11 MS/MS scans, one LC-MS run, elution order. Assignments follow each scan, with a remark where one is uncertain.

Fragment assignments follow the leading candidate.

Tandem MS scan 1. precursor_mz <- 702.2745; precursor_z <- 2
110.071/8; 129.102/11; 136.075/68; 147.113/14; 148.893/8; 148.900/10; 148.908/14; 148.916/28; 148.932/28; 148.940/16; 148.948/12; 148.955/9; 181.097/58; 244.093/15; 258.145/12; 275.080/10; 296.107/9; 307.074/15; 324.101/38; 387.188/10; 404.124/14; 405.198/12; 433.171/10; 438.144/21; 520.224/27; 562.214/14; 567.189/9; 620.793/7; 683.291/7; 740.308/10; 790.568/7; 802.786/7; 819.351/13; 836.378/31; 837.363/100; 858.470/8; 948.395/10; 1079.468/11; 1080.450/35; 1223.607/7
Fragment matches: 837.363 y7; 136.075 Y immonium; 324.101 b2; 1080.450 y9; 520.224 y4; 438.144 b3; 244.093 internal NE; 562.214 internal PGYN(deam)E; 147.113 y1; 404.124 internal C(cam)NE; 819.351 y7-H2O; 258.145 y2-H2O; 405.198 y3; 129.102 y1-H2O; 740.308 y6; 948.395 y8-H2O; 275.080 internal C(cam)N; 433.171 internal PGYN(deam); 387.188 y3-H2O; 296.107 a2; 567.189 b4; 683.291 y5
Likeliest peptide: YC(cam)NEPGYN(deam)EEK, probability 0.99
Bonds covered: 8 of 10

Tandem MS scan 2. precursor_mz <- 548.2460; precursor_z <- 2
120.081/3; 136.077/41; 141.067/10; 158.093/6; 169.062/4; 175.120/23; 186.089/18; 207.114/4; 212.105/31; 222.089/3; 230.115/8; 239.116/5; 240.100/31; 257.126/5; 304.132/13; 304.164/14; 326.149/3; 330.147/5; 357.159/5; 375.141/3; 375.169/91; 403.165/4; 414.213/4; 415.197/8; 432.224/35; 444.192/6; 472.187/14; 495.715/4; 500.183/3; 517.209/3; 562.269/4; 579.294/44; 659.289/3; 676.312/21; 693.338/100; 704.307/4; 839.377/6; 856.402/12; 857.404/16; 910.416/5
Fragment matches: none made
Likeliest peptide: no confident match

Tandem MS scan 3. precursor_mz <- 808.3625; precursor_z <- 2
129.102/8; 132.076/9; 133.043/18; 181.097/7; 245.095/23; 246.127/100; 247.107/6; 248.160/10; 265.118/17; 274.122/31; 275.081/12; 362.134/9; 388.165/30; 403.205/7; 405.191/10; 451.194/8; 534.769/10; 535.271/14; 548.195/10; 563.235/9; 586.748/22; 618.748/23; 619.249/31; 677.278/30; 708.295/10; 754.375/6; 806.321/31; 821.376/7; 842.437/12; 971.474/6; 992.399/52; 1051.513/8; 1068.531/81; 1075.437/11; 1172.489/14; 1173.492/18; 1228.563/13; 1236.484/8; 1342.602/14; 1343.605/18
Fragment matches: 246.127 a2; 1068.531 y9; 274.122 b2; 388.165 b3; 133.043 a1; 1343.605 y11 13C; 1342.602 y11; 1228.563 y10; 275.081 internal NC(cam); 842.437 y7; 248.160 y2; 534.769 y9 2+; 708.295 internal PEAH(ox)EQ; 548.195 b4; 1051.513 y9-NH3; 451.194 internal PEAH(ox); 129.102 y1-H2O; 754.375 y6-NH3; 971.474 y8
Likeliest peptide: C(cam)INC(cam)PEAH(ox)EQLTK, probability 0.70

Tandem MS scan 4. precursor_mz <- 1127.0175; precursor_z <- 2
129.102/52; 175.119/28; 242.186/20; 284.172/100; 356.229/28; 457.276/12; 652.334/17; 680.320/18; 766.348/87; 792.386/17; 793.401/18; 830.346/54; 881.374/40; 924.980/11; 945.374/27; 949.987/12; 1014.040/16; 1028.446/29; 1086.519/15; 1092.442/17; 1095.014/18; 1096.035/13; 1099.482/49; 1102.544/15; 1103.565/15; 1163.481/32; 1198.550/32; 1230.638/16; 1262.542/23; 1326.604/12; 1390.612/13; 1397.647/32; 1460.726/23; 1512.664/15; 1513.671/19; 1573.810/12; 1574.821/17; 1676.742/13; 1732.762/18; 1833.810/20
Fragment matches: 766.348 y7-CH4SO; 830.346 y7; 1099.482 y10-CH4SO; 881.374 y8-CH4SO; 1198.550 y11-CH4SO; 1397.647 y13-CH4SO; 1163.481 y10; 1028.446 y9-CH4SO; 356.229 b3; 175.119 y1; 945.374 y8; 1262.542 y11; 1833.810 y17-CH4SO; 242.186 b2; 1513.671 y14-CH4SO 13C; 1732.762 y16-CH4SO; 1095.014 p-CH4SO 2+; 792.386 b7; 1092.442 y9; 1512.664 y14-CH4SO; 1390.612 y12; 457.276 b4; 1326.604 y12-CH4SO
Likeliest peptide: LKNTGYDAQVAFN(deam)SGNSM(ox)YR, probability 0.98
Bonds covered: 11 of 19

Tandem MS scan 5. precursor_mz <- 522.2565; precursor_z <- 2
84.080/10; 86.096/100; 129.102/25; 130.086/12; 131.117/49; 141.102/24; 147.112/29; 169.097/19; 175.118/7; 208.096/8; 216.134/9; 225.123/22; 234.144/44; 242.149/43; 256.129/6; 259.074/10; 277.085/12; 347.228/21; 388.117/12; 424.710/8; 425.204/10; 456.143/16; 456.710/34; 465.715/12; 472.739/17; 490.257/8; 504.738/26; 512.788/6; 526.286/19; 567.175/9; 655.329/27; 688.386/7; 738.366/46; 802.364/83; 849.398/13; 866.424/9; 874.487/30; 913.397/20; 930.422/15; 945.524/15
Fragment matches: 86.096 L/I immonium; 802.364 y6; 234.144 y2; 242.149 b2; 456.710 y7-H2O 2+; 147.112 y1; 129.102 y1-H2O; 225.123 b2-NH3; 347.228 y3; 913.397 y7-NH3; 456.143 internal M(diox)EY; 930.422 y7; 130.086 y1-NH3; 465.715 y7 2+; 84.080 K-NH3 immonium; 216.134 y2-H2O
Likeliest peptide: LQM(diox)EYLSK, probability 0.85
Bonds covered: 5 of 7

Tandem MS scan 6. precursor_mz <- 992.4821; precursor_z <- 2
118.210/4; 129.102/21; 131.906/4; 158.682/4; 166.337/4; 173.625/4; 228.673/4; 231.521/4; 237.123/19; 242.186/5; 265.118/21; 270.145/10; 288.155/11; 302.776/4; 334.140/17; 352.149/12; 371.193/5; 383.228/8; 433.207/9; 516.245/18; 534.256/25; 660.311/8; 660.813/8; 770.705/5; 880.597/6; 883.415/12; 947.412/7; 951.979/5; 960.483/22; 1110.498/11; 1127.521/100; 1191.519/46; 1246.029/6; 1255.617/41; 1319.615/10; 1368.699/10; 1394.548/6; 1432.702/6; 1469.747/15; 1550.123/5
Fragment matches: 1127.521 y9-CH4SO; 1191.519 y9; 1255.617 y10-CH4SO; 534.256 b5-H2O; 960.483 p-CH4SO 2+; 265.118 b2; 237.123 a2; 334.140 b3-H2O; 1469.747 y12-CH4SO; 352.149 b3; 288.155 internal SVT; 1319.615 y10; 1368.699 y11-CH4SO; 270.145 internal SVT-H2O; 433.207 b4-H2O; 660.813 y10 2+ 13C; 660.311 y10 2+; 1432.702 y11
Likeliest peptide: TYSVTIKPEW(ox)NVNNM(ox)R, probability 0.35

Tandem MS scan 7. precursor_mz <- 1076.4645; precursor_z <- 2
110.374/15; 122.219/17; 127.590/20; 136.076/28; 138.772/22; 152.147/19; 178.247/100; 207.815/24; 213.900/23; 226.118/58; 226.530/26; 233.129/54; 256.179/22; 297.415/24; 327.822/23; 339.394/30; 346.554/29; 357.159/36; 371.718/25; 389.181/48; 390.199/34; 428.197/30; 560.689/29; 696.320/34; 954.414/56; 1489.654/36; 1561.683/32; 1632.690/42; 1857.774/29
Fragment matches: 954.414 y8; 233.129 a2; 389.181 b3; 1632.690 y14; 357.159 internal PQM; 696.320 y5; 390.199 y3; 1561.683 y13; 428.197 internal PQMA; 136.076 Y immonium
Likeliest peptide: YPQMATEYDVNGSYE(me)NEK, probability 0.35

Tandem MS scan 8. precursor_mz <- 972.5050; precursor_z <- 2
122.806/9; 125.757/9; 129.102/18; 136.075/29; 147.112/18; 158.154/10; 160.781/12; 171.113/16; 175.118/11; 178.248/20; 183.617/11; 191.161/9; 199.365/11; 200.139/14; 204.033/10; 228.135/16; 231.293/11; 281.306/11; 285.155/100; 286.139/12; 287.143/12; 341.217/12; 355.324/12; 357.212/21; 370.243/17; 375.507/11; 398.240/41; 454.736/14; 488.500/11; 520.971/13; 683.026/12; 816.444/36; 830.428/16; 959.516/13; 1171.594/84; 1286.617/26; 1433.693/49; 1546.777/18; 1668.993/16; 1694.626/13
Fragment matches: 285.155 b3; 1171.594 y10; 1433.693 y12; 398.240 b4; 1286.617 y11; 1546.777 y13; 129.102 y1-H2O; 147.112 y1; 370.243 a4; 171.113 b2; 228.135 internal LN; 830.428 y14 2+; 200.139 internal LN-CO; 959.516 y8; 341.217 internal LNL
Likeliest peptide: GLNLIFDPN(deam)KQLENAEK, probability 0.95
Bonds covered: 8 of 16

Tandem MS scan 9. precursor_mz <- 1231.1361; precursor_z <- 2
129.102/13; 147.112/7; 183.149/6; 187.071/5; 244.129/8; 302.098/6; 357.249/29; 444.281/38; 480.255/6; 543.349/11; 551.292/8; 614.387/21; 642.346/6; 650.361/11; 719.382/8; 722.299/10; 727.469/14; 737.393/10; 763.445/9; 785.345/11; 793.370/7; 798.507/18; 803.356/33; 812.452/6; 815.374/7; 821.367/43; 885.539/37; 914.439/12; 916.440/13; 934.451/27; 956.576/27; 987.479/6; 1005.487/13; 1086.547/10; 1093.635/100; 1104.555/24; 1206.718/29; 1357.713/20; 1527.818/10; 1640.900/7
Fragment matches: 1093.635 y11; 821.367 b7; 444.281 y4; 885.539 y9; 803.356 b7-H2O; 1206.718 y12; 357.249 y3; 956.576 y10; 934.451 b8; 1104.555 b10; 614.387 y6; 1357.713 y13; 798.507 y8; 727.469 y7; 1005.487 b9; 916.440 b8-H2O; 129.102 y1-H2O; 543.349 y5; 1086.547 b10-H2O; 1527.818 y15; 722.299 b6; 244.129 internal DK; 147.112 y1; 793.370 a7; 1640.900 y16; 987.479 b9-H2O; 302.098 internal GED; 187.071 internal GE
Likeliest peptide: EYGEDKVIAVC(triox)IHASALAVSPLK, probability 0.90
Bonds covered: 16 of 22

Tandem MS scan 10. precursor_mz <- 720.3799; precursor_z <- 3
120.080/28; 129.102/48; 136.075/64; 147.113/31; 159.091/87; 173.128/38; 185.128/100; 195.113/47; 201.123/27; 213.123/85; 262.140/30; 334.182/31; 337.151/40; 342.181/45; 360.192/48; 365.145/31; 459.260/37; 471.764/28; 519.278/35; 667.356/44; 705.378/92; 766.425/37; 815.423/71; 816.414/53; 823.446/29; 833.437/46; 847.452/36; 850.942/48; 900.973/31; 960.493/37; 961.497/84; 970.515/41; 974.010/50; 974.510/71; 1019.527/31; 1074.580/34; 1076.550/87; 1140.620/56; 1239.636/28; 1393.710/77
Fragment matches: 185.128 a2; 705.378 y6; 159.091 W immonium; 213.123 b2; 1393.710 y12; 815.423 y14 2+; 974.510 y17 2+ 13C; 1140.620 b11; 816.414 y7-NH3; 974.010 y17 2+; 850.942 y15 2+; 360.192 b3; 129.102 y1-H2O; 195.113 b2-H2O; 833.437 y7; 342.181 b3-H2O; 667.356 b6; 970.515 b9; 459.260 b4; 766.425 b7; 519.278 y4; 147.113 y1; 334.182 b6 2+; 262.140 y2; 823.446 b8; 120.080 F immonium
Likeliest peptide: (+26)-VSFVAHVGFLGWQSVKEDK, probability 0.85
Bonds covered: 14 of 18

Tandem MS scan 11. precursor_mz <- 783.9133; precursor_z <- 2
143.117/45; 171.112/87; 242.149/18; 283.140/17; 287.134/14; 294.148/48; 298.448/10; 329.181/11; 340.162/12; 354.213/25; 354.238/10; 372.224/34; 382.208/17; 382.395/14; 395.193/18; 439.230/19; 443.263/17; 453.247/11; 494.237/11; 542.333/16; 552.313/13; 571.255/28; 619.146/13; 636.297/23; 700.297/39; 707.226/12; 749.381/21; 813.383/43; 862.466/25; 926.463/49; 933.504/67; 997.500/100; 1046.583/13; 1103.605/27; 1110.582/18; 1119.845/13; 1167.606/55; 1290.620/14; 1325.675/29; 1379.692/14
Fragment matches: 997.500 y8; 171.112 b2; 1167.606 y10; 926.463 y7; 143.117 a2; 813.383 y6; 700.297 y5; 1325.675 y12; 571.255 y4; 439.230 b6-H2O; 242.149 b3; 1110.582 y9; 382.208 b5-H2O; 287.134 internal AGTG; 1379.692 y13-NH3; 552.313 b7-H2O; 329.181 internal GTGI
Likeliest peptide: VAAGTGIALLENFM(diox)K, probability 0.90
Bonds covered: 9 of 14

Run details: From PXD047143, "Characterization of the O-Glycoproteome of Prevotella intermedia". Origin (species): Prevotella intermedia ATCC 25611 = DSM 20706. Recorded for this sample: strain: ATCC 25611. The digesting enzyme was trypsin. Measurements were performed with Orbitrap Fusion Lumos as the instrument.